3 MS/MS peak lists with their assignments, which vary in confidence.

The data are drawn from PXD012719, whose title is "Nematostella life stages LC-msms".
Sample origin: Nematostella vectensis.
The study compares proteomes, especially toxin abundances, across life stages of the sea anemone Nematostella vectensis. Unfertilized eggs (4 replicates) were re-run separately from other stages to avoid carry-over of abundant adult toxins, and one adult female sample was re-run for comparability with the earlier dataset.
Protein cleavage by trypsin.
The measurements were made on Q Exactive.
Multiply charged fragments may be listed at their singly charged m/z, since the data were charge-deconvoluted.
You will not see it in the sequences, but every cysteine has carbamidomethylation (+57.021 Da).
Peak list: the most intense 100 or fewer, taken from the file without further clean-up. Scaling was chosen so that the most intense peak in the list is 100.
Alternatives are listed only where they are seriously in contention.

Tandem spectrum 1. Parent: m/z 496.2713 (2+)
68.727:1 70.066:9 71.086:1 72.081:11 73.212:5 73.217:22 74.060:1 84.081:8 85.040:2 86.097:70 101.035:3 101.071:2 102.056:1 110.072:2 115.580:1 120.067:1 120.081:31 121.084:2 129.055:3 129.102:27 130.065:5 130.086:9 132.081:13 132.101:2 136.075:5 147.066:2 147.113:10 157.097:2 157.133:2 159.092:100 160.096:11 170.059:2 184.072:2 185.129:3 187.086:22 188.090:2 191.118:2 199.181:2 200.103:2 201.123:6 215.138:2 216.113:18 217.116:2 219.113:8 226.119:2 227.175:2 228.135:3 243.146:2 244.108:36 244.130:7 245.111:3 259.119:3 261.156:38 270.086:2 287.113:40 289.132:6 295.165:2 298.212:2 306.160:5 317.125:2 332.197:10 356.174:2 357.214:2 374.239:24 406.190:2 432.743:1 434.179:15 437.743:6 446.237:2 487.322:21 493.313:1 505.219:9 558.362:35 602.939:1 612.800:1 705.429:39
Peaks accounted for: 147.113 (y1 +K), 261.156 (y2 +N), 374.239 (y3 +L), 487.322 (y4 +I), 505.219 (b4), 129.102 (y1-H2O), 130.086 (y1-NH3), 243.146 (y2-H2O), 244.130 (y2-NH3), 357.214 (y3-NH3), 244.108 (b4-H2O++), 74.060 (imm. T), 84.081 (imm. K-NH3), 86.097 (imm. L/I)
Peptide: CSRTILNK
ID confidence: 0.55
Alternative assignments: something else - 0.45

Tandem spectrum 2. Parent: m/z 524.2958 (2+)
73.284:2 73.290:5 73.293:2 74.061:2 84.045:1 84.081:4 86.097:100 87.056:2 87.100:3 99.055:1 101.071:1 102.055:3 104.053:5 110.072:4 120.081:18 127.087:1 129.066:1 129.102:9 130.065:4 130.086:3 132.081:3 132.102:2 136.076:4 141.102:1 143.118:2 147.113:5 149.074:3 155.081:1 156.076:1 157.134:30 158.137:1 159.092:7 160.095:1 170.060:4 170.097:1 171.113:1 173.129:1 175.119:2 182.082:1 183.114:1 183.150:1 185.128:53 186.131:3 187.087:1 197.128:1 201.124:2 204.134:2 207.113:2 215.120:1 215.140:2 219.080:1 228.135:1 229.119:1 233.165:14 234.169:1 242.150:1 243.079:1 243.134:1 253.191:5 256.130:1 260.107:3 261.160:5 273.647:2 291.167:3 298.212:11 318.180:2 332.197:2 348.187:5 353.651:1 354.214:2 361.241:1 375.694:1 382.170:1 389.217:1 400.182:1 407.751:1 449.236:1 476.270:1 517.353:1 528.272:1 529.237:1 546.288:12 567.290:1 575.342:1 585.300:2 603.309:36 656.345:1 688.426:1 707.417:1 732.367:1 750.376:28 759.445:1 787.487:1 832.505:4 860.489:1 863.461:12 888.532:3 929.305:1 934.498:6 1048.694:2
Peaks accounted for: 147.113 (y1 +K), 204.134 (y2 +G), 291.167 (y3 +S), 348.187 (y4 +G), 449.236 (y5 +T), 546.288 (y6 +P), 273.647 (y6++), 603.309 (y7 +G), 750.376 (y8 +F), 375.694 (y8++), 863.461 (y9 +L), 934.498 (y10 +A), 185.128 (b2 +IA), 298.212 (b3 +L), 129.102 (y1-H2O), 130.086 (y1-NH3), 528.272 (y6-H2O), 585.300 (y7-H2O), 732.367 (y8-H2O), 157.134 (a2), 127.087 (int. GP-CO), 155.081 (int. GP), 233.165 (int. LF-CO), 256.130 (int. GPT), 261.160 (int. LF), 318.180 (int. LFG), 332.197 (int. ALF), 389.217 (int. ALFG), 400.182 (int. PTGSG), 74.061 (imm. T), 84.081 (imm. K-NH3), 86.097 (imm. L/I), 120.081 (imm. F), 87.100 (imm. L/I M+1), 158.137 (a2 M+1), 186.131 (b2 M+1), 234.169 (int. LF-CO M+1)
Peptide: IALFGPTGSGK
ID confidence: 0.99
Alternative assignments: none
Modifications: none | Calculated monoisotopic mass: 1046.5760 Da | From protein: Septin-type G domain-containing protein (NEMVEDRAFT_v1g240575, A7RTI7)

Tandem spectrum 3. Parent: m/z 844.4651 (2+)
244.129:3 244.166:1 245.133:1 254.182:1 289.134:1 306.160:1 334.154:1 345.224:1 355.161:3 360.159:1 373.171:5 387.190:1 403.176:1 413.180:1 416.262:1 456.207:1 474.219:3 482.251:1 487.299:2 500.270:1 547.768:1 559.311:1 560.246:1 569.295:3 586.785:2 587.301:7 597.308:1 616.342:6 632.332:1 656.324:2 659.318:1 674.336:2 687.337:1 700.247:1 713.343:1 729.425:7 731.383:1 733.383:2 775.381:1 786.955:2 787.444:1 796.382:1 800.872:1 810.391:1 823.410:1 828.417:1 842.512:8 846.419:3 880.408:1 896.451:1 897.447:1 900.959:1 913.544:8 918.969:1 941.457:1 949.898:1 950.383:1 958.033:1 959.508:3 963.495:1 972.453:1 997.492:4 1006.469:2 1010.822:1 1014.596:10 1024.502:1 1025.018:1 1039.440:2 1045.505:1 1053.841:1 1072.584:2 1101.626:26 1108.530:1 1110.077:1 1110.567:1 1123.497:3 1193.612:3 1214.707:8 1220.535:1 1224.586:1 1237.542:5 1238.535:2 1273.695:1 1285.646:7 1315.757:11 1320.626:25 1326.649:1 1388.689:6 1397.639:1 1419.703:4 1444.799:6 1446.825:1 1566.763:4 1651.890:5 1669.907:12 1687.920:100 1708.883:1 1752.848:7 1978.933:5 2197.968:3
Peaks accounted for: 1014.596 (y9), 1101.626 (y10 +S), 587.301 (b6), 674.336 (b7 +S), 569.295 (b6-H2O), 656.324 (b7-H2O), 559.311 (a6), 1687.920 (precursor)
Peptide: TVSVAESEGNITLLVR
ID confidence: 0.60
Alternative assignments: something else - 0.40